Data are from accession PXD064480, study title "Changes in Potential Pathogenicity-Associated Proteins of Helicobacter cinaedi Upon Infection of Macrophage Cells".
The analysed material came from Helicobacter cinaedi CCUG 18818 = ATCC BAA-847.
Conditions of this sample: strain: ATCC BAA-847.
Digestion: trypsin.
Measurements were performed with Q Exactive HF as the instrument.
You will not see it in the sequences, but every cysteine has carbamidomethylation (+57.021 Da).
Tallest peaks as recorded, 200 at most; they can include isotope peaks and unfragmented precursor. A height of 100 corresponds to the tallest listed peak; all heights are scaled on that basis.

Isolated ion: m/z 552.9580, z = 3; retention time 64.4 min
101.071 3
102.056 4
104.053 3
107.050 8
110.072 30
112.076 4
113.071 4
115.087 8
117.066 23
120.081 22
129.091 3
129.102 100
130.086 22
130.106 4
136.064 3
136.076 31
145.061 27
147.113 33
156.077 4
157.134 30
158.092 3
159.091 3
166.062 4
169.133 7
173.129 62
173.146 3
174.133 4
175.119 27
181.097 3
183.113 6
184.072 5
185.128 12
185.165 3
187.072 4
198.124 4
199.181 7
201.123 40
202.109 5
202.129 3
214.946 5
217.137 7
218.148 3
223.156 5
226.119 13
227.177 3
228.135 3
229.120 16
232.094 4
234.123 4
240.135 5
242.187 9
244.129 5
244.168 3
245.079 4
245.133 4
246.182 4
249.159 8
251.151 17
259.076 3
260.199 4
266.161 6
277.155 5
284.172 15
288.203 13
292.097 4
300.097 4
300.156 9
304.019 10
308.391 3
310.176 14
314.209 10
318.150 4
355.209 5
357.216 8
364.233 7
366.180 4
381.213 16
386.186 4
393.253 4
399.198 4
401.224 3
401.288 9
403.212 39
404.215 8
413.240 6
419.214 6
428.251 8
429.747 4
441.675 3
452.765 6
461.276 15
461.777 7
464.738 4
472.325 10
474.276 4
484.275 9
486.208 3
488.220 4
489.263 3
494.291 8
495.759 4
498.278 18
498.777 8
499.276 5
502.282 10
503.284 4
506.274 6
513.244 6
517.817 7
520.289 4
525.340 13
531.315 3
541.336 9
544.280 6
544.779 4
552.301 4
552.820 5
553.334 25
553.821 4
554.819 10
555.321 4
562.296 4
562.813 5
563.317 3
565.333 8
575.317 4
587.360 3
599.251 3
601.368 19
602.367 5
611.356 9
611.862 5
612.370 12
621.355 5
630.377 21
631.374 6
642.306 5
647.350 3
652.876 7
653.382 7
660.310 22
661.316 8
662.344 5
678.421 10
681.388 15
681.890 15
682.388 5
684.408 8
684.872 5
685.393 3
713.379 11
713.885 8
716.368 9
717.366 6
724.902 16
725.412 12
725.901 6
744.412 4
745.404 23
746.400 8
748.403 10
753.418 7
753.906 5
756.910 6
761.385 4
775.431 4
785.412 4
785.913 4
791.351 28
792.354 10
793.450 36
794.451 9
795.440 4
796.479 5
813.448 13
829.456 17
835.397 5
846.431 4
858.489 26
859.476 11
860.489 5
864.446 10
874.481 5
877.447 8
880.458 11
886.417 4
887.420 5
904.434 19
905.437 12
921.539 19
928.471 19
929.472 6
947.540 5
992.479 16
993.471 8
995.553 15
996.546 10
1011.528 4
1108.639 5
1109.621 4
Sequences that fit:
#1 SGSGM[Oxidation]ILHLDKVPMR: 99%
Mods: oxidation on M5; Molecular formula: C70H121N21O21S2; Precursor error: +2.1 ppm; Matched intensity: 23%; Bond coverage: 13 of 14; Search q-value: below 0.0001; Taxon: Helicobacter cinaedi; Precursor neutral mass: 1655.852 Da; Stretches of unproven order: P13-M14
What each peak is: M immonium = 104.053 | H immonium = 110.072 | a2 = 117.066 | b2 = 145.061 | y1-NH3 = 158.092 | y1 = 175.119 | y3^2 = 202.109 | b3 = 232.094 | internal-SGM[Oxidation] = 292.097 | internal-GM[Oxidation]I = 318.150 | internal-LDK = 357.216 | internal-ILH = 364.233 | internal-HLD = 366.180 | y3-NH3 = 386.186 | y3 = 403.212 | y3 isotope = 404.215 | y7^2 = 429.747 | y8^2 = 498.278 | y8^2 isotope = 498.777 | y8^2 2nd isotope = 499.276 | y4 = 502.282 | y4 isotope = 503.284 | y9^2 = 554.819 | y9^2 isotope = 555.321 | y10^2 = 611.356 | y10^2 isotope = 611.862 | y5 = 630.377 | y11-CH4SO^2 = 652.876 | y11-CH4SO^2 isotope = 653.382 | y11^2 = 684.872 | y13-CH4SO^2 = 724.902 | y6 = 745.404 | y13-NH3^2 = 748.403 | y14-CH4SO^2 = 753.418 | y13^2 = 756.910 | y14^2 = 785.412 | y14^2 isotope = 785.913 | y7 = 858.489 | y8 = 995.553 | y9 = 1108.639
Probably mixed in: ALKDLAIAYK, charge 2, m/z 553.34; its peaks: y1 = 147.113 | b2 = 185.128 | y2 = 310.176 | y3 = 381.213 | b4 = 428.251 | b5 = 541.336 | y5 = 565.333 | b6 = 612.370 | y6 = 678.421 | y7 = 793.450 | y8 = 921.539